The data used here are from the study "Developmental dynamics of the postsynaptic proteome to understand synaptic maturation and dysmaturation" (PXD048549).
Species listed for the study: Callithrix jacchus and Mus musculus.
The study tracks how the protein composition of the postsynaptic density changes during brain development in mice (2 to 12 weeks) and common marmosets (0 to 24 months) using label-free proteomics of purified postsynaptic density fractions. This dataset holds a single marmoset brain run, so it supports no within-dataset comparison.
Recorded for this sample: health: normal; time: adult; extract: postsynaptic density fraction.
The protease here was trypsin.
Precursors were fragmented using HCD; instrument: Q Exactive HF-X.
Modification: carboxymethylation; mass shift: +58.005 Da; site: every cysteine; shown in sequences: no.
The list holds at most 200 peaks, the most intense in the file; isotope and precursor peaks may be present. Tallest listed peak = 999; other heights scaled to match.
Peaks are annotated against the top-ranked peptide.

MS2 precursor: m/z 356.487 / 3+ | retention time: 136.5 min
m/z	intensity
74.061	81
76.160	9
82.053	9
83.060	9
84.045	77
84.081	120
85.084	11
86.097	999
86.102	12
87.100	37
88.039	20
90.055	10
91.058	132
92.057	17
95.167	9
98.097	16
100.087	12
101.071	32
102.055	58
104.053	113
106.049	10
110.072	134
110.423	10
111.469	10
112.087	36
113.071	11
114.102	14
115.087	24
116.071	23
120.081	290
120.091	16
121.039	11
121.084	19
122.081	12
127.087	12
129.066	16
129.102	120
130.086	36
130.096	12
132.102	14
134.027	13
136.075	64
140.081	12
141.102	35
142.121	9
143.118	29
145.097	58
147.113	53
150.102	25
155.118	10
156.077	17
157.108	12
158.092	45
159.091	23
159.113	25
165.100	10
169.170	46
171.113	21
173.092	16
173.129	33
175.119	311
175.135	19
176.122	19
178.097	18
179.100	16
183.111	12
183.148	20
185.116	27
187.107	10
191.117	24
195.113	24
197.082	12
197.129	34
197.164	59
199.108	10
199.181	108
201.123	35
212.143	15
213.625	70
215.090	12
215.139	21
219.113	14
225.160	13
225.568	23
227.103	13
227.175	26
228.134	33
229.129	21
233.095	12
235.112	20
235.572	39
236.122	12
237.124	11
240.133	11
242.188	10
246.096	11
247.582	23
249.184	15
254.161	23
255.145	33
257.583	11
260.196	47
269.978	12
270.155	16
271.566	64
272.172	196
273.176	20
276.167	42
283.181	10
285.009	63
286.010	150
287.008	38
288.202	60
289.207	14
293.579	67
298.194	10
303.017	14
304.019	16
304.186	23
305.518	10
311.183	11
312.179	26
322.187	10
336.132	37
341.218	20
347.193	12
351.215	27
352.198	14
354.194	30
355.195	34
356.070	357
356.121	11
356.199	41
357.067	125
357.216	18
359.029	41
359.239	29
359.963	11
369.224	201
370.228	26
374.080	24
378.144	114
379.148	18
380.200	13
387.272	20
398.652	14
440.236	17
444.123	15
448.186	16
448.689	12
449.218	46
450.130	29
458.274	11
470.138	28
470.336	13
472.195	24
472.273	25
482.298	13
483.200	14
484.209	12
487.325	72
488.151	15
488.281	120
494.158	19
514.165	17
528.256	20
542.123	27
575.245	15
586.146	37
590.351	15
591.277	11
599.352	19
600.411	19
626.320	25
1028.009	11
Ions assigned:
175.119  y1 +R
272.172  y2 +P
369.224  y3 +P
185.116  y3++
398.652  y6++ +CD[+37.9469]I
448.186  y7++ +V
173.092  b2 +TA
586.146  b5 +VCD[+37.9469]
157.108  y1-H2O
158.092  y1-NH3
254.161  y2-H2O
255.145  y2-NH3
351.215  y3-H2O
352.198  y3-NH3
74.061  a1
145.097  a2
86.097  L/I immonium
112.087  R-NH3 immonium
87.100  L/I immonium 13C
176.122  y1 13C
273.176  y2 13C
370.228  y3 13C
448.689  y7++ 13C
Possible peptides:
1) TAVCDIPPR and a calcium ion in place of two protons (+37.947 Da), position not fixed by the fragments (strong)